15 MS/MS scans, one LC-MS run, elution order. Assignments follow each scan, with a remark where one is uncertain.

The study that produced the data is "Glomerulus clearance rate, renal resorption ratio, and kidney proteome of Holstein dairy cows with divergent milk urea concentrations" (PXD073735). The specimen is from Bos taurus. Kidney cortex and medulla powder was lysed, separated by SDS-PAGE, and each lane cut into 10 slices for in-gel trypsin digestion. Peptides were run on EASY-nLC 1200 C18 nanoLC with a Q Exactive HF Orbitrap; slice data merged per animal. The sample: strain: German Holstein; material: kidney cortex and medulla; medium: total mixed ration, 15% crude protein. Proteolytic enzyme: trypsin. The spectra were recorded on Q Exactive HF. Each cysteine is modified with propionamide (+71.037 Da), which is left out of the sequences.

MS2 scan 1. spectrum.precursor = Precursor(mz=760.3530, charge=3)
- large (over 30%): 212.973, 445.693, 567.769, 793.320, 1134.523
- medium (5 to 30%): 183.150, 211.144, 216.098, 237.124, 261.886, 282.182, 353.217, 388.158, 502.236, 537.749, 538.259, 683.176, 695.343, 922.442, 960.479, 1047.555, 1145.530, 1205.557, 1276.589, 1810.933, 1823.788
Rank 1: S[+79.9663]RAAPTEPLAAPDSTTAAGEASK (uncertain) or SRAAPT[+79.9663]EPLAAPDSTTAAGEASK (outside chance)
The fragments leave the site open.
Fragment annotation for the first candidate:
183.150,PL-CO internal
211.144,PL internal
282.182,PLA internal
353.217,PLAA internal
388.158,b7-H2O++
445.693,b8++
502.236,b9++
537.749,b10++
567.769,y12++
695.343,y15++
793.320,b7+
922.442,y10+
1047.555,b11-H3PO4+
1134.523,y12+
1145.530,b11+
1205.557,y13+
1276.589,y14+

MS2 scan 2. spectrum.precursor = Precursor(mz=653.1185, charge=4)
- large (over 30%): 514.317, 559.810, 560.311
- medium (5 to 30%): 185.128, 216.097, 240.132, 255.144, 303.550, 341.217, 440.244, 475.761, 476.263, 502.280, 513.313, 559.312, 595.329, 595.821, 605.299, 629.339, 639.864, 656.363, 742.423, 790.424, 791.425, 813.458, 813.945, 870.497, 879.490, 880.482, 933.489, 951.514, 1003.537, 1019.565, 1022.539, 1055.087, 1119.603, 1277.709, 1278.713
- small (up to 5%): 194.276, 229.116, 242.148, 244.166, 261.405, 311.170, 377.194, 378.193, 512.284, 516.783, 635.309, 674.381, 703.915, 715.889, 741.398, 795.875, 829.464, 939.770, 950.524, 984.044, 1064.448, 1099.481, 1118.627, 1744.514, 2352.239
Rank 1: IASQVAALDLGYKPGVEAIQKNPPK via the M+2 peak (probable)
Calculated monoisotopic mass: 2606.4432 Da
Fragment annotation:
185.128,b2+
244.166,y2+
341.217,y3+
656.363,y18+++
813.458,y15++
984.044,y18++
1019.565,y19++
1022.539,b11-NH3+
1055.087,y20++
1277.709,y12+
1278.713,y12+ iso1

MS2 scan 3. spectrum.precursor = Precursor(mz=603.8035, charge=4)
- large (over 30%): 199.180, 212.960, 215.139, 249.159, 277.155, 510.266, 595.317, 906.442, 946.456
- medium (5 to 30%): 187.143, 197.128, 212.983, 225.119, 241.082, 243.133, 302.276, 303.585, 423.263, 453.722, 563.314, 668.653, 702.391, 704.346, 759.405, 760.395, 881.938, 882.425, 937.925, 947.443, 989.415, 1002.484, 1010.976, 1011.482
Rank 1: YLIEEDEDAYKKQFSQYIK via the M+2 peak (probable)
Calculated monoisotopic mass: 2409.1740 Da
Fragment annotation:
249.159,a2+
277.155,b2+
423.263,y3+
702.391,y11++
881.938,y14++
946.456,y15++
989.415,b8-H2O+
1002.484,y16-NH3++
1010.976,y16++
1011.482,y16++ iso1

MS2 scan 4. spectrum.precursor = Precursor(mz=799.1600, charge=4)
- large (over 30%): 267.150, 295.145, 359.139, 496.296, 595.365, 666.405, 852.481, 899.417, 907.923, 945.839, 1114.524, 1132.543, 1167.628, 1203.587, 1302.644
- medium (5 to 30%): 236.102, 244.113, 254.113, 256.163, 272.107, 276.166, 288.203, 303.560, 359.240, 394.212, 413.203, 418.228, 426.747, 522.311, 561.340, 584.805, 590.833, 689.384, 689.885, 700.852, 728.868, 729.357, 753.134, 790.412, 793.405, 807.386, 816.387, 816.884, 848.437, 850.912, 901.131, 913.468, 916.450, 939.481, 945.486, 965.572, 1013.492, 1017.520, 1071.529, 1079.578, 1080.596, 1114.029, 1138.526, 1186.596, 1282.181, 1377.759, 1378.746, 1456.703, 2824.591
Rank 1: SPCPSSPITRPAYQGSNPISDIWAVHALR via the M+2 peak (uncertain) or SPCPSSPITRPAYQGSN[+0.9840]PISDIWAVHALR via the M+1 peak (outside chance)
A deamidated peptide is hard to tell from a heavier isotope of the unmodified one.
Fragment annotation for the first candidate:
244.113,PC-CO internal
272.107,PC internal
288.203,y2+
359.139,b3+
359.240,y3+
413.203,PISD internal
418.228,y7-NH3++
426.747,y7++
496.296,y4+
595.365,y5+
666.405,y6+
689.384,y12++
689.885,y12++ iso1
807.386,b15++
850.912,b16++
852.481,y7+
899.417,b17-NH3++
907.923,b17++
965.572,y8+
1080.596,y9+
1114.029,b21++
1114.524,b21++ iso1
1167.628,y10+
1377.759,y12+

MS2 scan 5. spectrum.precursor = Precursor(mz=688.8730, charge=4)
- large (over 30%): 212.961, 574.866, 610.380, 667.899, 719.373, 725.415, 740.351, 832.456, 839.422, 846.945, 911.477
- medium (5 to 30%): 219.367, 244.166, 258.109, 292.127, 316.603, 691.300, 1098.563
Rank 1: SRRPNVVLLLADDQDEVLGGM[+15.9949]TPLK (probable)
Calculated monoisotopic mass: 2751.4589 Da | Mass error: +1.4 ppm
Fragment annotation:
574.866,b10++
610.380,b11++
667.899,b12++
719.373,y7+
725.415,b13++
832.456,y8+
846.945,b15++
911.477,b16++

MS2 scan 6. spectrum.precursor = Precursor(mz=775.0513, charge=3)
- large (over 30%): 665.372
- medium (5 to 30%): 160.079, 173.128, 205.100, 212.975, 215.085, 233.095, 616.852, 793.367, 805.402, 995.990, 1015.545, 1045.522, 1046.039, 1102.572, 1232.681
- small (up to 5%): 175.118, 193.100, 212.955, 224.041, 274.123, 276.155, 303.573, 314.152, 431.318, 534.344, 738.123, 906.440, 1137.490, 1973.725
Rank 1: MTVCLETENKSPLTWIEEK via the M+1 peak (probable)
Calculated monoisotopic mass: 2321.1283 Da
Fragment annotation:
205.100,a2+
215.085,b2-H2O+
233.095,b2+
276.155,y2+
314.152,b3-H2O+
805.402,y6+
995.990,y16++
1015.545,y8+
1045.522,y17++
1102.572,y9+

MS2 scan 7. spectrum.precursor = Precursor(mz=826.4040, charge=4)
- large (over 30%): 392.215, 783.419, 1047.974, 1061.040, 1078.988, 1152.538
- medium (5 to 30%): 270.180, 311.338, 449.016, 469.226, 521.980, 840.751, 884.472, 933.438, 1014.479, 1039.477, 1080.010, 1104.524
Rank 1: VDKATFMVGSYGPRPEEYEFLTPIEEAPK via the M+2 peak (uncertain)
Fragment annotation:
392.215,y7++
469.226,PIEE internal
783.419,y7+
884.472,y8+
1014.479,b18++
1078.988,b19++
1152.538,b20++

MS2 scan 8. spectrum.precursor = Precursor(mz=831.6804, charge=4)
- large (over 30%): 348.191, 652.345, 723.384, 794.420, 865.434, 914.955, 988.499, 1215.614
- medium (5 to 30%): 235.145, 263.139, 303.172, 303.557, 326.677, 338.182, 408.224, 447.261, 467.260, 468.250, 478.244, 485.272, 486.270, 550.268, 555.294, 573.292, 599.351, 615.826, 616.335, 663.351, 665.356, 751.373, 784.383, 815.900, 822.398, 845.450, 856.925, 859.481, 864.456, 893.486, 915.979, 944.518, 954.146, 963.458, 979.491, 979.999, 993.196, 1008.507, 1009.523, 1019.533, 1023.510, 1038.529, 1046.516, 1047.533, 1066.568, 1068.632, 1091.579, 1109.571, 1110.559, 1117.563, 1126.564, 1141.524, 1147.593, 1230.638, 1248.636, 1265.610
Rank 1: ALYVSDKLEAGTVFVNTYNKTDVAAPFGGFK via the M+1 peak (secure)
Calculated monoisotopic mass: 3321.6921 Da
Fragment annotation:
235.145,YV-CO internal
263.139,YV internal
326.677,y6++
348.191,b3+
408.224,y4+
447.261,b4+
555.294,y5+
615.826,b12-H2O++
652.345,y6+
665.356,b13-H2O++
723.384,y7+
794.420,y8+
845.450,b16-H2O++
856.925,y16-NH3++
865.434,y16++
893.486,y9+
914.955,y17++
979.491,y18-H2O++
979.999,y18-NH3++
988.499,y18++
1008.507,y10+
1019.533,b9+
1109.571,y11+
1147.593,b11+
1215.614,b22++
1230.638,b12-H2O+
1248.636,b12+

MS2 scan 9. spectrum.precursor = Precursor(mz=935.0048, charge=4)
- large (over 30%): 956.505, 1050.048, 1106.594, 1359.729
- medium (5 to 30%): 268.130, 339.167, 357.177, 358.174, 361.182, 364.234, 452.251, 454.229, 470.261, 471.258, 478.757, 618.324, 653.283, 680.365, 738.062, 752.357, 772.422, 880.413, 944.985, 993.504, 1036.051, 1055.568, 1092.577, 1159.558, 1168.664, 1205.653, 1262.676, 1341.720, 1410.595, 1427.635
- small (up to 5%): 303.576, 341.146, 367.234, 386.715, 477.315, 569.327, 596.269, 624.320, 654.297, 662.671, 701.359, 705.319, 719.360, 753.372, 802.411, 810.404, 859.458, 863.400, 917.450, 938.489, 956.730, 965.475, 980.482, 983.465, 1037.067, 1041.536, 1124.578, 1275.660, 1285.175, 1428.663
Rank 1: LLHINATAQLEHPEYTGPLLPTSALVPSPSALEQK via the M+1 peak (probable)
Calculated monoisotopic mass: 3734.9883 Da
Fragment annotation:
357.177,PTSA internal
358.174,NATA internal
364.234,b3+
386.715,y7++
470.261,PTSAL internal
477.315,b4+
478.757,y9++
569.327,PTSALV internal
662.671,b18+++
738.062,b20+++
772.422,y7+
859.458,y8+
938.489,y9-H2O+
944.985,b17++
956.505,y9+
993.504,b18++
1041.536,b19-NH3++
1050.048,b19++
1055.568,y10+
1106.594,b20++
1168.664,y11+
1205.653,b22++
1275.660,b24-H2O++
1341.720,b12+

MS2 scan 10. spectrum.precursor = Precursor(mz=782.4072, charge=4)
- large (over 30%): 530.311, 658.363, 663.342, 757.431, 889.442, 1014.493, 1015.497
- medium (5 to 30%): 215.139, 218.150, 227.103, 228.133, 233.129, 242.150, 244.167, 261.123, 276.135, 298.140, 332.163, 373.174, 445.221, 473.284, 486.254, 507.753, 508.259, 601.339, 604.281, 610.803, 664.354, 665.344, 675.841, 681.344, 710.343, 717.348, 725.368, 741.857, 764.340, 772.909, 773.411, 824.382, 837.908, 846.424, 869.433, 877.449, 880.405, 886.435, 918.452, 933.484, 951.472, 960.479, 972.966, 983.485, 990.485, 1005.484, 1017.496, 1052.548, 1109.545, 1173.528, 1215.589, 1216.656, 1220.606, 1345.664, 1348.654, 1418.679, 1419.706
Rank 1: FQGKPFN[+0.9840]LTVIQVYAPTPYAPEPEVYR via the M+1 peak (favoured)
Fragment annotation:
276.135,b2+
298.140,APE internal
332.163,YAP internal
445.221,y7++
610.803,y10++
663.342,y5+
889.442,y7+
933.484,b8+
960.479,y8+
1017.496,b9-NH3+
1220.606,y10+
1418.679,y12+

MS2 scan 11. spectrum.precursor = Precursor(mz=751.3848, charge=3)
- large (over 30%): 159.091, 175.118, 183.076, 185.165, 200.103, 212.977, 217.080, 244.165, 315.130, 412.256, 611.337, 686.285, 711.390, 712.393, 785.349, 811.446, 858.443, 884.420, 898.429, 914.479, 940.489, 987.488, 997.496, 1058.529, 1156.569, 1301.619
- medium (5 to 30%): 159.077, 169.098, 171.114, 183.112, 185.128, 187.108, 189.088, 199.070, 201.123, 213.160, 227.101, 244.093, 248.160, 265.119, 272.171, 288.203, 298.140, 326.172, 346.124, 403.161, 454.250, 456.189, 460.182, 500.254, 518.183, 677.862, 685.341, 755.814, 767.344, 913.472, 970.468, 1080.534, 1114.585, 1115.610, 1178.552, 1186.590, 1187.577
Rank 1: LVPNM[+15.9949]TPEVVSEQ[+0.9840]VTSYLTK (probable)
Calculated monoisotopic mass: 2251.1294 Da | Mass error: +1.4 ppm
Fragment annotation:
185.165,a2+
213.160,b2+
248.160,y2+
326.172,PEV internal
346.124,SEQ[+0.9840] internal
460.182,PNM[+15.9949]T internal
611.337,y5+
677.862,y12++
712.393,y6+
811.446,y7+
898.429,b8+
940.489,y8+
997.496,b9+
1156.569,y10+

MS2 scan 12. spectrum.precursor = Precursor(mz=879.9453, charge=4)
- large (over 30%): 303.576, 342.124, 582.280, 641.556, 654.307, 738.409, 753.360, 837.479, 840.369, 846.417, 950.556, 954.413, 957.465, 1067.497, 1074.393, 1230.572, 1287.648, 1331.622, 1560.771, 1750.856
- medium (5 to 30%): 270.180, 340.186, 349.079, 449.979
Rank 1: NKPGLEVVLPEDALQPLENQTYLNSFEENSK via the M+1 peak (probable)
Calculated monoisotopic mass: 3514.7468 Da
Fragment annotation:
340.186,LPE internal
654.307,PEDALQ internal
738.409,b7+
837.479,b8+
840.369,y7+
950.556,b9+
954.413,y8+
1067.497,y9+
1230.572,y10+
1331.622,y11+

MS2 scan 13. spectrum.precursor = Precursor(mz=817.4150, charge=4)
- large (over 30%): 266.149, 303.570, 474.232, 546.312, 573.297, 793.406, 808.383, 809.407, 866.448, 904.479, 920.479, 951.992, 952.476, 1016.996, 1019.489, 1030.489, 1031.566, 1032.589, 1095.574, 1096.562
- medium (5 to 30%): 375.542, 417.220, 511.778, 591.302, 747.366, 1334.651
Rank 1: EPPPAVLEADLTEGDLANSHLPSEVLYM[+15.9949]LK via the M+2 peak (outside chance) or EPPPAVLEADLTEGDLAN[+0.9840]SHLPSEVLYM[+15.9949]LK via the M+1 peak (outside chance)
A deamidated peptide is hard to tell from a heavier isotope of the unmodified one.
Fragment annotation for the first candidate:
266.149,PPA internal
474.232,b5-H2O+
573.297,b6-H2O+
591.302,b6+
809.407,y14++
904.479,b9+
951.992,y17++
1019.489,b10+
1031.566,y9-CH4SO+
1095.574,y9+

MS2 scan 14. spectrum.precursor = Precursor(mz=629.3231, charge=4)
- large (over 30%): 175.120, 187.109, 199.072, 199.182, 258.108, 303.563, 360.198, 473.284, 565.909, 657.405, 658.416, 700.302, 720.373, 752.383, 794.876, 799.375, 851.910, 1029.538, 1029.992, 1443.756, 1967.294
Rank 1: AEHSFAGVPCGIM[+15.9949]DQLIALLGQR via the M+1 peak (probable)
Calculated monoisotopic mass: 2512.2566 Da
Fragment annotation:
175.120,y1+
360.198,y3+
473.284,y4+
657.405,y6+
700.302,b7+
799.375,b8+

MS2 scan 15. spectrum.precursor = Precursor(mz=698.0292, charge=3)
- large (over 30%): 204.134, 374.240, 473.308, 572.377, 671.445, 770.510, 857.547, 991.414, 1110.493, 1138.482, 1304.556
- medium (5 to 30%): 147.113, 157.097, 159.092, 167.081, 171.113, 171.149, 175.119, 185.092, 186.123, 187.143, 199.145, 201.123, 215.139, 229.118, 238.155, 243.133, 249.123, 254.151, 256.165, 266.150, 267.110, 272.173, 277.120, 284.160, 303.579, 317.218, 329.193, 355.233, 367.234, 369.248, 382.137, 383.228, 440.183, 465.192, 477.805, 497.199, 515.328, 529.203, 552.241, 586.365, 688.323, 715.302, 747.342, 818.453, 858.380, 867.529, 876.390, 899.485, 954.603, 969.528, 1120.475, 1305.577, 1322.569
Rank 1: [+27.9949]-TFYGLHEDFPSVVVVGLGK (probable)
Calculated monoisotopic mass: 2091.0677 Da | Mass error: -0.9 ppm
Fragment annotation:
147.113,y1+
157.097,VG internal
167.081,PS-H2O internal
171.113,GL internal
171.149,VV-CO internal
185.092,PS internal
186.123,y2-H2O+
199.145,VV internal
204.134,y2+
249.123,a2+
256.165,VVG internal
266.150,PSV-H2O internal
267.110,HE internal
277.120,b2+
284.160,PSV internal
317.218,y3+
355.233,VVVG internal
369.248,VVGL internal
374.240,y4+
382.137,HED internal
383.228,PSVV internal
440.183,b3+
473.308,y5+
477.805,y10++
497.199,b4+
529.203,HEDF internal
572.377,y6+
671.445,y7+
747.342,b6+
770.510,y8+
857.547,y9+
858.380,b7-H2O+
876.390,b7+
899.485,y17-H2O++
954.603,y10+
991.414,b8+
1110.493,a9+
1120.475,b9-H2O+
1138.482,b9+
1304.556,b11-H2O+
1322.569,b11+